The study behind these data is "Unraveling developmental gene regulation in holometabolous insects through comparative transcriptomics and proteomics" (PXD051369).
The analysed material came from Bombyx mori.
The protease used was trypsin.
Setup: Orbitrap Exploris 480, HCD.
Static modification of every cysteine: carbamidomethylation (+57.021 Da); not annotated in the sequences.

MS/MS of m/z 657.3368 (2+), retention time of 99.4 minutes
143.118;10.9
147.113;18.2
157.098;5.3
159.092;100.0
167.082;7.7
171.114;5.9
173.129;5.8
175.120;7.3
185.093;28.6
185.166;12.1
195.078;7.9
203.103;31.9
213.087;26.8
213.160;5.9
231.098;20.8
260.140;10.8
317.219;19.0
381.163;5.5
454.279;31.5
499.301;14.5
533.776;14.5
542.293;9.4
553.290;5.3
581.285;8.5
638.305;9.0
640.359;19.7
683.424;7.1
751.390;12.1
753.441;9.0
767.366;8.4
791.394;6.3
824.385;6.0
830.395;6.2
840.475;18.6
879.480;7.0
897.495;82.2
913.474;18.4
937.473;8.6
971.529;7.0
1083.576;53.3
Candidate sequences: {"[+42.0106]-STWGSLWHGIK": "80%"}
Neutral mass: 1312.659 Da
Annotation: int GI-CO = 143.12, y1 = 147.11, imm W = 159.09, int GI = 171.11, a2 = 203.10, b2-H2O = 213.09, b2 = 231.10, y3 = 317.22, y4 = 454.28, y9-NH3^2 = 533.78, y9^2 = 542.29, y5 = 640.36, y6 = 753.44, y7 = 840.48, y8-H2O = 879.48, y8 = 897.50, y9 = 1083.58